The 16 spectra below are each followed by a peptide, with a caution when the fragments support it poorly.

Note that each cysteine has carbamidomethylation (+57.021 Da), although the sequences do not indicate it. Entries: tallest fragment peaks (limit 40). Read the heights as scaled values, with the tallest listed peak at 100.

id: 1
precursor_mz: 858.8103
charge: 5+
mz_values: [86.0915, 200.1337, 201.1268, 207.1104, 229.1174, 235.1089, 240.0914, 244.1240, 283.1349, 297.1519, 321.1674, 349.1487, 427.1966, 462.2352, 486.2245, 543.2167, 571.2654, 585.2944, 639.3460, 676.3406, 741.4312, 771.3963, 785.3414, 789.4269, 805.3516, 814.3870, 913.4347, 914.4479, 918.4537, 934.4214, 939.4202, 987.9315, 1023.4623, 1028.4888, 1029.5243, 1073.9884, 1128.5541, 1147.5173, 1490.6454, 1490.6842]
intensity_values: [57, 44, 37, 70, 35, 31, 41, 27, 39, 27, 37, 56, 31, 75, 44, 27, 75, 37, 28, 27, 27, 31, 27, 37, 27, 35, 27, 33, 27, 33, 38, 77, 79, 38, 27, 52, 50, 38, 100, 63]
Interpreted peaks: 571.2654 y5, 918.4537 y8 +TFV, 1490.6454 y13, 987.9315 y17++, 1023.4623 y18++ +A, 1073.9884 y19++ +T, 235.1089 b2 +SF, 349.1487 b3 +N, 462.2352 b4 +I, 676.3406 b6 +VD, 789.4269 b7 +I, 805.3516 y14-H2O++, 771.3963 b7-H2O, 207.1104 a2, 229.1174 int DI
Plausible peptides:
- SFNIVDIKPANMEELTEVITAAEFHPNSCNTFVYSSSK (0.90)

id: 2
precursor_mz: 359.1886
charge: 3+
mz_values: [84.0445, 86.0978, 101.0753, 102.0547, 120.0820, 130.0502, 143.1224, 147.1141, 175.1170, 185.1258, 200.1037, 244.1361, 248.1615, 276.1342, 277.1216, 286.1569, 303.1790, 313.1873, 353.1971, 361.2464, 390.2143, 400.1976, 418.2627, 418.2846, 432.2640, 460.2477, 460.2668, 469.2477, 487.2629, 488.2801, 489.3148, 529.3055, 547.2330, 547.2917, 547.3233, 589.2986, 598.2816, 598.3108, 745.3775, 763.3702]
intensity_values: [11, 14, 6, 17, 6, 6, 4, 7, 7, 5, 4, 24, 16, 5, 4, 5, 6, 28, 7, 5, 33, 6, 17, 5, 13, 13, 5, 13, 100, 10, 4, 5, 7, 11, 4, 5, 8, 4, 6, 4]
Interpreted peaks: 175.1170 y1 +R, 303.1790 y2 +Q, 390.2143 y3 +S, 487.2629 y4 +P, 244.1361 y4++, 763.3702 y6 +FE, 185.1258 b2 +LA, 313.1873 b3 +Q, 460.2477 b4 +F, 589.2986 b5 +E, 469.2477 y4-H2O, 745.3775 y6-H2O, 432.2640 a4, 200.1037 int AQ, 276.1342 int QF, 84.0445 immonium E-H2O, 86.0978 immonium L/I, 102.0547 immonium E, 120.0820 immonium F
Plausible peptides:
- LAQFEPSQR (0.99)

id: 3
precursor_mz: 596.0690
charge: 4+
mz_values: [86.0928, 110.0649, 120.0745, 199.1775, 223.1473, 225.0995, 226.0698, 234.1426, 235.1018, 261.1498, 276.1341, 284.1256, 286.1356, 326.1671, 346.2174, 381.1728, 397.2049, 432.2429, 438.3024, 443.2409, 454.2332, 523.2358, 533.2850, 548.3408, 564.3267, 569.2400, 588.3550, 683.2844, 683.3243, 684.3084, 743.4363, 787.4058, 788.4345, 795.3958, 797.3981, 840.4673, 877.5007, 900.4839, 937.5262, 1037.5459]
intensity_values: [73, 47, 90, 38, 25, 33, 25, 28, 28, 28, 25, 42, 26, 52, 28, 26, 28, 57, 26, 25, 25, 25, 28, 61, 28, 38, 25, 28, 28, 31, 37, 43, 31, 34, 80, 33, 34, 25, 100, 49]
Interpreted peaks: 234.1426 y2 +SK, 432.2429 y4 +PT, 533.2850 y5 +T, 743.4363 y7 +PL, 840.4673 y8 +P, 937.5262 y9 +P, 199.1775 a2, 286.1356 int IDG, 326.1671 int PID, 86.0928 immonium L/I
Plausible peptides:
- LLPIDGANDLFFQPPPLTPTSK (0.90)

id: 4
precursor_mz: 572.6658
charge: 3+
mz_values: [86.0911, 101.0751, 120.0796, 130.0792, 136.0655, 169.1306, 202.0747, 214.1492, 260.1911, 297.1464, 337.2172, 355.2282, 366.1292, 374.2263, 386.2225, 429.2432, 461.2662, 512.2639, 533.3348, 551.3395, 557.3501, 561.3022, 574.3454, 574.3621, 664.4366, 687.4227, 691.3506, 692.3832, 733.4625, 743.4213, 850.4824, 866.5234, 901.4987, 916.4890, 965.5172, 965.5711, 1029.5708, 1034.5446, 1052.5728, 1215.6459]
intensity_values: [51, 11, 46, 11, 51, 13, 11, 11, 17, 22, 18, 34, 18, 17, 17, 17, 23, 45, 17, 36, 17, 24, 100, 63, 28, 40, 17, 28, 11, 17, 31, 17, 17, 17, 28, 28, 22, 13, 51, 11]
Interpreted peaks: 461.2662 y4, 574.3621 y5 +L, 965.5172 y8 +DYL, 1052.5728 y9 +S, 355.2282 b3 +QLI, 664.4366 b6 +PVI, 1029.5708 b9 +SDY, 1034.5446 y9-H2O, 337.2172 b3-H2O, 533.3348 b5-H2O, 733.4625 b7-H2O, 366.1292 int SDY
Plausible peptides:
- QLIPVISDYLLSNLK (0.90)

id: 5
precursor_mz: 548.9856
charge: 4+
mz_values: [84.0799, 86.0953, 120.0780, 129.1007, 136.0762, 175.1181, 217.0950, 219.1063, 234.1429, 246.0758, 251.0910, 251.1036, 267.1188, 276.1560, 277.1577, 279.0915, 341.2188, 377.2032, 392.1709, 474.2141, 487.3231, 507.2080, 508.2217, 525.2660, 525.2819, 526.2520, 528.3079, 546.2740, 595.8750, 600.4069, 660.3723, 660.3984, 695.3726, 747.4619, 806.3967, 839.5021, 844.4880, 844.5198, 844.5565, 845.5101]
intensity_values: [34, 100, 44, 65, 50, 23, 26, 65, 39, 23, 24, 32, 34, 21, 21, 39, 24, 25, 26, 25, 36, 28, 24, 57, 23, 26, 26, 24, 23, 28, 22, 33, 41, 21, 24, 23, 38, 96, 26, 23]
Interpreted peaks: 234.1429 y2 +SK, 525.2660 y4 +YQ, 695.3726 y6 +GI, 507.2080 b4, 129.1007 y1-H2O, 806.3967 y7-NH3, 251.1036 a2, 84.0799 immonium K-NH3, 86.0953 immonium L/I, 120.0780 immonium F, 136.0762 immonium Y
Plausible peptides:
- DYLDFLDDEEDQGIYQSK (0.60)

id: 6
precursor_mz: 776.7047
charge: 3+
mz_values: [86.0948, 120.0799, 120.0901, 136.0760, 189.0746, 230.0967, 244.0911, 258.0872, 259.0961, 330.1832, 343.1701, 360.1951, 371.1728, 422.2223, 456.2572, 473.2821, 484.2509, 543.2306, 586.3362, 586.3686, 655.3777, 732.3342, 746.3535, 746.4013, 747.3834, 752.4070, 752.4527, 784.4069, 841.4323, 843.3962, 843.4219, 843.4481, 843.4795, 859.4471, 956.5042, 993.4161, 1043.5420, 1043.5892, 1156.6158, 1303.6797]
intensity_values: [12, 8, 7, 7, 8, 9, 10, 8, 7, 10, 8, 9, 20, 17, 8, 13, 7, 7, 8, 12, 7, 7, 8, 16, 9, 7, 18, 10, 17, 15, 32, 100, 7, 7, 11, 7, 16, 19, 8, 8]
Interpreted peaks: 843.4219 y5, 422.2223 y5++, 956.5042 y6 +L, 1043.5420 y7 +S, 1156.6158 y8 +I, 86.0948 immonium L/I, 136.0760 immonium Y
Plausible peptides:
- EYRDHPTLCISLYRYWR (0.90)

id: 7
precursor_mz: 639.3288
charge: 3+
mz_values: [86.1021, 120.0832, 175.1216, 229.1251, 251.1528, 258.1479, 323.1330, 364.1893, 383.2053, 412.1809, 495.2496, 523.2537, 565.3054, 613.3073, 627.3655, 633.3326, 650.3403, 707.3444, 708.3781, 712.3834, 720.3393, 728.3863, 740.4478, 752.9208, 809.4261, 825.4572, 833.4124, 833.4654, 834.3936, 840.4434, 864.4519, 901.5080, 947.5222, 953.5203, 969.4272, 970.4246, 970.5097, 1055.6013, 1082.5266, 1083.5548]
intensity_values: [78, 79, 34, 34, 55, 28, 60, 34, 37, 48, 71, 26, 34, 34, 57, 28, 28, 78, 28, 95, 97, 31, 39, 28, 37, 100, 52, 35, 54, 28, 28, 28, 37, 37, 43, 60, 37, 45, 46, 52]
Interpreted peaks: 175.1216 y1 +R, 565.3054 y5, 712.3834 y6 +F, 825.4572 y7 +I, 953.5203 y8 +Q, 752.9208 y13++, 412.1809 b4, 323.1330 b3-H2O, 633.3326 p-H2O+++, 120.0832 immonium F
Plausible peptides:
- [Gln->pyro-Glu]-QTQATTLVHQIFGGYLR (0.90)

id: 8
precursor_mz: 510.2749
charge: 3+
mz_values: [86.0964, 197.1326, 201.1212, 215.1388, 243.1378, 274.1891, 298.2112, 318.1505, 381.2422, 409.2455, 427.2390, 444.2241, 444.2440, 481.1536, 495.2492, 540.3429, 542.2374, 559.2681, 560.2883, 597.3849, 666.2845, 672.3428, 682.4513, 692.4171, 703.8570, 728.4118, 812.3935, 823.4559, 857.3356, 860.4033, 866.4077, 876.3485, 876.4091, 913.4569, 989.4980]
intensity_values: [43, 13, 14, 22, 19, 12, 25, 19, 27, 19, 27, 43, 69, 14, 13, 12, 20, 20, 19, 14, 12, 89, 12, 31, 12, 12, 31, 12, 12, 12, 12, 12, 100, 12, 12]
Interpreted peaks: 444.2440 y4, 559.2681 y5 +D, 876.4091 y8 +GM[Oxidation]L, 989.4980 y9 +L, 495.2492 y9++, 243.1378 b2 +EL, 540.3429 b5 +AIL, 542.2374 y5-NH3, 409.2455 b4-H2O, 215.1388 a2, 298.2112 int LAI, 86.0964 immonium L/I
Plausible peptides:
- ELAILLGM[Oxidation]LDPAEK (0.90)

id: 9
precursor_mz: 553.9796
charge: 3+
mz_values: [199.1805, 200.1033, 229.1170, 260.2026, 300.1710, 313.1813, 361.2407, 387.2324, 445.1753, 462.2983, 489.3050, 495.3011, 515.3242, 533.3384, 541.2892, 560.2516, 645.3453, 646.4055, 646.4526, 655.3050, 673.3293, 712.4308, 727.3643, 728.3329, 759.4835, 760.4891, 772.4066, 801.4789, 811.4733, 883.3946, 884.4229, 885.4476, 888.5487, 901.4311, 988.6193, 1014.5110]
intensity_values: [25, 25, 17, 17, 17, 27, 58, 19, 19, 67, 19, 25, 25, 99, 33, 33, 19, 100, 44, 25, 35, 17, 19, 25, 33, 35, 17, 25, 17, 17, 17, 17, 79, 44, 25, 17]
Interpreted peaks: 361.2407 y3 +TLK, 462.2983 y4 +T, 533.3384 y5 +A, 646.4055 y6 +L, 759.4835 y7 +L, 888.5487 y8 +E, 200.1033 b2 +AQ, 313.1813 b3 +I, 560.2516 b5 +CS, 673.3293 b6 +L, 772.4066 b7 +V, 901.4311 b8 +E, 1014.5110 b9 +L, 515.3242 y5-H2O, 884.4229 b8-NH3, 229.1170 int VE
Plausible peptides:
- AQICSLVELLATTLK (0.99)

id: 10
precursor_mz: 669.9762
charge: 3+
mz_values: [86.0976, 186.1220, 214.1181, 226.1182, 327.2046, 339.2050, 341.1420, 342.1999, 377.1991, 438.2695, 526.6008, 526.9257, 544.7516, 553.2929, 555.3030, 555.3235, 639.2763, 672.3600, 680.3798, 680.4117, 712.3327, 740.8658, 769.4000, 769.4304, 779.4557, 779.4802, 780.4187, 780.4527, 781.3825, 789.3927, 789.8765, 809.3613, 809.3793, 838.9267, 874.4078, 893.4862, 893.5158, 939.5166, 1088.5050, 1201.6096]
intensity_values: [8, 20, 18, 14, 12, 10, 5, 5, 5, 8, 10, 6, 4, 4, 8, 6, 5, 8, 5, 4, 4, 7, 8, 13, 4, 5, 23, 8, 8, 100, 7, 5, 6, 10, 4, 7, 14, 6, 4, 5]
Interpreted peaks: 639.2763 b5, 1088.5050 b9, 544.7516 b9++, 740.8658 b13++, 86.0976 immonium L/I
Plausible peptides:
- CHNARQLHASHAPDHTR (0.60)

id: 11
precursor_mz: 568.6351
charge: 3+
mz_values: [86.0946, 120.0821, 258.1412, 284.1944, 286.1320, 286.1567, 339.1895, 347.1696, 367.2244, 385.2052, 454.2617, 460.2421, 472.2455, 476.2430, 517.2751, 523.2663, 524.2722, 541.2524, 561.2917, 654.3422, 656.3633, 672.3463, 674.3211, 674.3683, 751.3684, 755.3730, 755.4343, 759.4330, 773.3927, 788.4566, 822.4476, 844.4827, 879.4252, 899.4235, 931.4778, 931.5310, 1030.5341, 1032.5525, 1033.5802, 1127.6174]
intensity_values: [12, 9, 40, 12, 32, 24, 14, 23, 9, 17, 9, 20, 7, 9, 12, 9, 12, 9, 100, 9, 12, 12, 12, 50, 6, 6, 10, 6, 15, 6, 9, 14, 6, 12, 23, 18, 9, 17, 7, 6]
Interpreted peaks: 561.2917 y5, 674.3683 y6 +L, 844.4827 y8 +AV, 931.4778 b8, 1030.5341 b9 +V, 656.3633 y6-H2O, 755.4343 y7-H2O, 284.1944 int AVL, 86.0946 immonium L/I
Plausible peptides:
- YLCPAVRAVLEDGLK (0.90)

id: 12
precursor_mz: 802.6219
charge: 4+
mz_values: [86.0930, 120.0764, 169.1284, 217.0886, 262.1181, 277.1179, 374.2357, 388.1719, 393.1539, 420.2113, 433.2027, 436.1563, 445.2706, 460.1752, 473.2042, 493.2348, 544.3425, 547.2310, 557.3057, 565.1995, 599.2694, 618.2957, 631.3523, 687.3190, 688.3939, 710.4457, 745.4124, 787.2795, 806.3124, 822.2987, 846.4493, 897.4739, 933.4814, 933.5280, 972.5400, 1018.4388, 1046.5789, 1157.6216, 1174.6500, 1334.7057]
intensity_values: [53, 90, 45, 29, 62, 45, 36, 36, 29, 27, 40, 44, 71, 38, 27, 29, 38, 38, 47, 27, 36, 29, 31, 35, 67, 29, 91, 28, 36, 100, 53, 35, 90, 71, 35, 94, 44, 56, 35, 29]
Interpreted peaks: 374.2357 y4, 445.2706 y5 +A, 544.3425 y6 +V, 688.3939 y8 +GS, 745.4124 y9 +G, 846.4493 y10 +T, 933.4814 y11 +S, 1046.5789 y12 +L, 1174.6500 y13 +Q, 262.1181 b2 +FN, 822.2987 b7, 1018.4388 b9 +PV, 1157.6216 y13-NH3, 277.1179 int FE, 433.2027 int FDGL, 565.1995 int EFCQ, 86.0930 immonium L/I
Plausible peptides:
- FNVGEDCPVFDGLFEFCQLSTGGSVAGAVK (0.90)

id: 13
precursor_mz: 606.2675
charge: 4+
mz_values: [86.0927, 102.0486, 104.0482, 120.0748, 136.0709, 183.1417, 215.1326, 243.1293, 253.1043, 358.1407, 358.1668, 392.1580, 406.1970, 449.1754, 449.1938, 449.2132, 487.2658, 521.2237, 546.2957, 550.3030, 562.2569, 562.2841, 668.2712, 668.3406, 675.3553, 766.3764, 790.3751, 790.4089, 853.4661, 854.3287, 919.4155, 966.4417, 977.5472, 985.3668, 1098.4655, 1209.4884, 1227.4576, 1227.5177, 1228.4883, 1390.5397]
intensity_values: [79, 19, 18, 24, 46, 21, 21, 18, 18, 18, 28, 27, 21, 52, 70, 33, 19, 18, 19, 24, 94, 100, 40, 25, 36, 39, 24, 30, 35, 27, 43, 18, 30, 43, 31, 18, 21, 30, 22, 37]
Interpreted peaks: 449.1938 y4, 562.2841 y5 +I, 675.3553 y6 +I, 790.3751 y7 +D, 919.4155 y8 +E, 668.2712 b6, 854.3287 b8 +EG, 985.3668 b9 +M, 1098.4655 b10 +L, 1227.5177 b11 +E, 1390.5397 b12 +Y, 1209.4884 b11-H2O, 406.1970 int LEY, 521.2237 int YLED
Plausible peptides:
- GQTEHDEGMLEYLEDIIGCGR (0.99)

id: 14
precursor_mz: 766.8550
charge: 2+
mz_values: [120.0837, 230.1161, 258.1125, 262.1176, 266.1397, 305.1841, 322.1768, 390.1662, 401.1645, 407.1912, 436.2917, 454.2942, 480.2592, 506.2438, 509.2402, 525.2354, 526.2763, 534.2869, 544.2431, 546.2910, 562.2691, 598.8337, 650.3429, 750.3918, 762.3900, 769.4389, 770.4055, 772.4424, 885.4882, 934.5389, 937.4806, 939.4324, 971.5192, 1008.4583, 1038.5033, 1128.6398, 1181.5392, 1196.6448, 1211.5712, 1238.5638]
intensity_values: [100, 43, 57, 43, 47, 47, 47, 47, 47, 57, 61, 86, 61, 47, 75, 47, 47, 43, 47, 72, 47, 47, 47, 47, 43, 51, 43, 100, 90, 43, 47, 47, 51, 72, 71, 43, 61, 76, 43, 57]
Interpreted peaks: none made
Plausible peptides: unidentified

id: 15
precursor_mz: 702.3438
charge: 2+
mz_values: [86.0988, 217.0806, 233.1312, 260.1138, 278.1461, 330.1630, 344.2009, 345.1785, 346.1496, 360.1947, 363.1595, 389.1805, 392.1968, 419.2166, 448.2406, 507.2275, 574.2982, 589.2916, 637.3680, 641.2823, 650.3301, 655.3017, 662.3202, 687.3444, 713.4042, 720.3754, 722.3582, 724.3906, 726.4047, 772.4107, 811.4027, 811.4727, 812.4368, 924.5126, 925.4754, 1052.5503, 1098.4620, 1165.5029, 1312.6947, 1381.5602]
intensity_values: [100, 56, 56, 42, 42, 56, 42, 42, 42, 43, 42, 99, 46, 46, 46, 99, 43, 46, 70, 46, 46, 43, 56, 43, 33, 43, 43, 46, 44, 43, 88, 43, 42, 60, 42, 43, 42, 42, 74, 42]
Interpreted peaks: none made
Plausible peptides: none found

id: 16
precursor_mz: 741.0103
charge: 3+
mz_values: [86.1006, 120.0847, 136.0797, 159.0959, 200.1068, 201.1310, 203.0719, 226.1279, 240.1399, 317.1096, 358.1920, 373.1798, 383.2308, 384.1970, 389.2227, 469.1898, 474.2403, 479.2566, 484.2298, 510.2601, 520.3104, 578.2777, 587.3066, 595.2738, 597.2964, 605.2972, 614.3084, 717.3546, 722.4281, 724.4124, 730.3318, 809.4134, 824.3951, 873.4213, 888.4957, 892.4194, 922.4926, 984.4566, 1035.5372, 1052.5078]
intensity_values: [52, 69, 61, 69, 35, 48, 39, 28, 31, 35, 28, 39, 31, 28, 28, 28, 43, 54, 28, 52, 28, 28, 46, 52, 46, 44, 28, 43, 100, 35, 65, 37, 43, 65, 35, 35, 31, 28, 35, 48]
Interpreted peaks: none made
Plausible peptides: not identified

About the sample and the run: Derived from Homo sapiens. The digestion used trypsin. What were the spectra measured on? TripleTOF 5600.